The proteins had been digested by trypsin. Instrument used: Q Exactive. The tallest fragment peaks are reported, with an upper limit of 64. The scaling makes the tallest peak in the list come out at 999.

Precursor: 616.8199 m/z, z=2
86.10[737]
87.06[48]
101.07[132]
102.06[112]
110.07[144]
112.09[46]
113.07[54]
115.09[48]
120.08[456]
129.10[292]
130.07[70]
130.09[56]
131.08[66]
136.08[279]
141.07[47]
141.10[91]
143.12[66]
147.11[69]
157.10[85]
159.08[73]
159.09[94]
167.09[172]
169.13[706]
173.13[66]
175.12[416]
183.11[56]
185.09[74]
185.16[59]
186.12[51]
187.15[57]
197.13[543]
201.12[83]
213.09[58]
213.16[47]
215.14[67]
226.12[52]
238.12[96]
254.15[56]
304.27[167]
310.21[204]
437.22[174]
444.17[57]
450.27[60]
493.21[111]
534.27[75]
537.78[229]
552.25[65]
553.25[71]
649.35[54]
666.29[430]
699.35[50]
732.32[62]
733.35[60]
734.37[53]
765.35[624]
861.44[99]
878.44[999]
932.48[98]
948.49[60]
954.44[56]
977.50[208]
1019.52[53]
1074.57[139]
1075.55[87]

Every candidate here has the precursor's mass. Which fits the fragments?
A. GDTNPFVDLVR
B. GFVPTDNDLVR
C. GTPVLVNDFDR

Candidate C.

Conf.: 0.99
Peak labels: immonium L/I at 86.10; immonium N at 87.06; immonium R-17 at 112.09; immonium F at 120.08; a2 at 131.08; b2-18 at 141.07; b2 at 159.08; int. PV-28 at 169.13; y1 at 175.12; int. VL-28 at 185.16; int. PV at 197.13; int. VL at 213.16; b3-18 at 238.12; int. PVL at 310.21; y3 at 437.22; b5-18 at 450.27; y9^2 at 537.78; y4 at 552.25; y5 at 666.29; y6 at 765.35; y7 at 878.44; y8 at 977.50; y9 at 1074.57